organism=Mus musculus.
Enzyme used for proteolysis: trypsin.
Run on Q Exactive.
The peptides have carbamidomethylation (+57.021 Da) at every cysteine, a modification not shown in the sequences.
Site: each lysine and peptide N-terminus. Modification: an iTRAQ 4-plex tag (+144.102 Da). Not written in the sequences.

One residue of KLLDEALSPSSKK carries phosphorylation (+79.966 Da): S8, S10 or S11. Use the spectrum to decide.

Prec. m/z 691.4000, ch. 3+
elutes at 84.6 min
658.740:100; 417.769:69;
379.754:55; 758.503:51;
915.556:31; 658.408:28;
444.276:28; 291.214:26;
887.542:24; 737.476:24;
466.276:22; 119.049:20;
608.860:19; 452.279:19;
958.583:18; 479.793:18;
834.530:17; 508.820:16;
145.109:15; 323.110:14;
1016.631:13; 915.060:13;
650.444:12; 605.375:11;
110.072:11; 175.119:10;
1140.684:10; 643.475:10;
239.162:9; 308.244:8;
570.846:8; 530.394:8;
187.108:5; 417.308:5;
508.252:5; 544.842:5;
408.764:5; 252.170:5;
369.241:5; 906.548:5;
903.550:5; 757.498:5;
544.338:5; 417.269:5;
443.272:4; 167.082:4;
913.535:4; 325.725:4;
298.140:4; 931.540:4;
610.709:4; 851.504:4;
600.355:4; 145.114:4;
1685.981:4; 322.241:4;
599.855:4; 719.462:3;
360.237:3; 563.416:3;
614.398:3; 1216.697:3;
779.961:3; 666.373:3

ion(s): y5 2+ at 417.769, y4 at 737.476 and y5 at 834.530 | fits: S8 | does not fit: S10. A fit to y5 2+ at 417.769, y4 at 737.476 and y5 at 834.530 is obtained with S8 and not with S11. KLLDEALS[Phospho]PSSKK, modified at S8.

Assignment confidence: firm
Annotated peaks: 145.11 -> cleaved tag, 291.21 -> y1, 322.24 -> b3 2+, 325.73 -> y3 2+, 360.24 -> y4-H2O 2+, 369.24 -> y4 2+, 379.75 -> b4 2+, 408.76 -> y5-H2O 2+, 417.31 -> b1, 417.77 -> y5 2+, 444.28 -> b5 2+, 452.28 -> y6-H3PO4 2+, 479.79 -> b6 2+, 508.82 -> y7-H3PO4 2+, 530.39 -> b2, 544.34 -> y8-H3PO4 2+, 544.84 -> y8-H3PO4 2+ isotope, 563.42 -> y2, 570.85 -> b8-H3PO4 2+, 608.86 -> y9-H3PO4 2+, 643.48 -> b3, 650.44 -> y3, 658.74 -> precursor-H3PO4 3+, 666.37 -> y10-H3PO4 2+, 719.46 -> y4-H2O, 737.48 -> y4, 758.50 -> b4, 834.53 -> y5, 887.54 -> b5, 903.55 -> y6-H3PO4, 958.58 -> b6, 1016.63 -> y7-H3PO4, 1140.68 -> b8-H3PO4